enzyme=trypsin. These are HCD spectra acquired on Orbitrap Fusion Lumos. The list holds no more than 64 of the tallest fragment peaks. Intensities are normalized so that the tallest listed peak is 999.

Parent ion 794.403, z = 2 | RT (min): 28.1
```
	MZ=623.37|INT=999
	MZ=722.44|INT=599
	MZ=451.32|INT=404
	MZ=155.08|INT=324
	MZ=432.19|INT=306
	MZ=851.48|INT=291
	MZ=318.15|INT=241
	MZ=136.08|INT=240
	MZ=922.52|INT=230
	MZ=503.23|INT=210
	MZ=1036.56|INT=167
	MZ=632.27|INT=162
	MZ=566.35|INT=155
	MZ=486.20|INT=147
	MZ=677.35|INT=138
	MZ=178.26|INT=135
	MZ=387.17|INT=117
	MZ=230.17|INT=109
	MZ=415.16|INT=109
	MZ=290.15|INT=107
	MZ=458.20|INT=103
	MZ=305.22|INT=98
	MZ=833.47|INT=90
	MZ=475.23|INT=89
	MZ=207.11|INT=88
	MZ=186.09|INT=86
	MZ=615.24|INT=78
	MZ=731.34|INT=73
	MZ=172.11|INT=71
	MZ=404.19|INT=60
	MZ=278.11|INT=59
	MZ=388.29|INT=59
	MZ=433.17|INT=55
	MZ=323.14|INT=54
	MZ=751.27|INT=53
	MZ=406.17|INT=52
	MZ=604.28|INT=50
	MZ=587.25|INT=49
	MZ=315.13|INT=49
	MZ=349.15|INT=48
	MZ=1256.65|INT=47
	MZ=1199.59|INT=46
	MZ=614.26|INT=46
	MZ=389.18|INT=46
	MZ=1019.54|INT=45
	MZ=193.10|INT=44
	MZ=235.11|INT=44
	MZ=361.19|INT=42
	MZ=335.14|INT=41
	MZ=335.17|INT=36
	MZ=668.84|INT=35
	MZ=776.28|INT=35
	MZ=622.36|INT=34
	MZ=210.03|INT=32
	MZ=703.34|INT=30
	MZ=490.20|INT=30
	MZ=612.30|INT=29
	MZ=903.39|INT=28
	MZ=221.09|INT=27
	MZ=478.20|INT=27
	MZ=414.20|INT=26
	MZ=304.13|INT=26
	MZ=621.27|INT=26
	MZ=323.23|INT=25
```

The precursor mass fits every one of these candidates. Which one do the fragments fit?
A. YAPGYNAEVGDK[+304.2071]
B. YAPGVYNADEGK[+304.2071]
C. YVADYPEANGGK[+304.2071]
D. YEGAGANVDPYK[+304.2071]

YAPGYNAEVGDK[+304.2071], labeled A.

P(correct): 99%
Ion assignments:
623.37,y_3
722.44,y_4
451.32,y_1
155.08,internal-PG
432.19,internal-PGYN
851.48,y_5
318.15,internal-PGY
136.08,imm. Y
922.52,y_6
503.23,internal-PGYNA
1036.56,y_7
632.27,internal-PGYNAE
566.35,y_2
677.35,y_10++
305.22,cleaved tag
833.47,y_5-H2O
207.11,a_2
186.09,internal-NA
278.11,internal-YN
406.17,internal-GYNA
315.13,internal-NAE
349.15,internal-YNA
1256.65,y_9
389.18,b_4
1019.54,y_7-NH3
193.10,internal-GY-CO
235.11,b_2
361.19,a_4
335.14,internal-GYN
668.84,y_10-NH3++
221.09,internal-GY
478.20,internal-YNAE
414.20,internal-NAEV